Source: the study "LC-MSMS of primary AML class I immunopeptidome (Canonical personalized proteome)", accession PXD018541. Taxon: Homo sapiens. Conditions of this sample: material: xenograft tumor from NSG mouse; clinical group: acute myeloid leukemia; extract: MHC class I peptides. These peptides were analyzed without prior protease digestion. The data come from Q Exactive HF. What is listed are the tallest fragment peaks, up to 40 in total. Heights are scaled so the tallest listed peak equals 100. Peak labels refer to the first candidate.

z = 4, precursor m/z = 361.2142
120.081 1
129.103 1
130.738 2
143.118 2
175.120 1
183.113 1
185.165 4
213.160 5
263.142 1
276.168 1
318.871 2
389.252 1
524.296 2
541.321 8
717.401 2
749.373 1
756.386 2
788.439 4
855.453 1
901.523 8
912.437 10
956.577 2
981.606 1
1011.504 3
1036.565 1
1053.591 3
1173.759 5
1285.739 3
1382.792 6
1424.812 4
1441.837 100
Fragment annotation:
- y1, 175.120
- y2, 276.168
- y3, 389.252
- y6, 717.401
- y7, 788.439
- y8, 901.523
- y11, 1285.739
- b4, 541.321
- b9, 1053.591
- b4-NH3, 524.296
- b9-NH3, 1036.565
- precursor, 1441.837
Peptide: RRLDIAGRDITR (prob. 99%)
Formula: C59H108N24O18
Monoisotopic mass: 1440.8273 Da
Precursor error: +0.2 ppm
Intensity explained: 71%
Bond coverage: 7 of 11
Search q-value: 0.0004
Protein: Actin-related protein 2 (ACTR2, P61160)
Observed mass: 1440.828 Da
Residues the ladder does not order: R2-D4, G7-D9